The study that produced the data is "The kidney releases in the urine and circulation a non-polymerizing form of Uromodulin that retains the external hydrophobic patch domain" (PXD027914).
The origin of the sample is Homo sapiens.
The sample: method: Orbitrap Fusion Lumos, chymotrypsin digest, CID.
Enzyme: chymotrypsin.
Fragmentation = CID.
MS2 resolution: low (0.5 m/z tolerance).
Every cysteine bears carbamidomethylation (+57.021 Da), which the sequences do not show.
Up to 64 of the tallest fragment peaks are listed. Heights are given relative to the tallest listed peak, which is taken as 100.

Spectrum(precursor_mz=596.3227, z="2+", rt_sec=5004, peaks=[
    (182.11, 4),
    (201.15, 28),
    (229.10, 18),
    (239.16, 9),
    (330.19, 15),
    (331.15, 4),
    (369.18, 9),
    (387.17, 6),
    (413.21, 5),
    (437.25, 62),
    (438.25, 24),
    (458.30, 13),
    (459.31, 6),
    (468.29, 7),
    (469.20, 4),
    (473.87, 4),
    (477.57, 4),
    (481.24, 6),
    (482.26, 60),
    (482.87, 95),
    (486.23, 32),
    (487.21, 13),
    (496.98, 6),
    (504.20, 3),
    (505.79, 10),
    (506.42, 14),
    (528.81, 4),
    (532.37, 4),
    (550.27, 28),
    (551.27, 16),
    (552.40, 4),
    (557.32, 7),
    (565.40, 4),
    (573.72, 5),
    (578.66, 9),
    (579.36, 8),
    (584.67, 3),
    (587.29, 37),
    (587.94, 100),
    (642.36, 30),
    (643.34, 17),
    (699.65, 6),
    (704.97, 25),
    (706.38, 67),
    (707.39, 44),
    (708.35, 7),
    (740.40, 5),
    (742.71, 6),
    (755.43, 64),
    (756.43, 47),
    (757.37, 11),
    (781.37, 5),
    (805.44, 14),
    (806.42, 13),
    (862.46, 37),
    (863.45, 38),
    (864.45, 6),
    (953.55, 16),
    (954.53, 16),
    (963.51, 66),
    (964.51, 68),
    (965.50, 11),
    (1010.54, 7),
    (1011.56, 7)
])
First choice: DITGVRLPTGY
Estimated confidence: very strong
Other possibilities: none
Formula: C53H86N14O17
Calculated monoisotopic mass: 1190.6295 Da
Precursor error: +1.1 ppm
Backbone bonds with an ion: 8 of 10
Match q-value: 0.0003
Order not fixed by the main ion series: D1-I2, P8-T9
Peaks accounted for:
182.11	y1
239.16	y2
437.25	y4
550.27	y5
706.38	y6
805.44	y7
862.46	y8
963.51	y9
482.26	y9++
229.10	b2
330.19	b3
387.17	b4
486.23	b5
642.36	b6
755.43	b7
953.55	b9
1010.54	b10
505.79	b10++
532.37	y5-H2O
369.18	b4-H2O
468.29	b5-H2O
201.15	a2
587.29	precursor-H2O++
438.25	y4 isotope
487.21	b5 isotope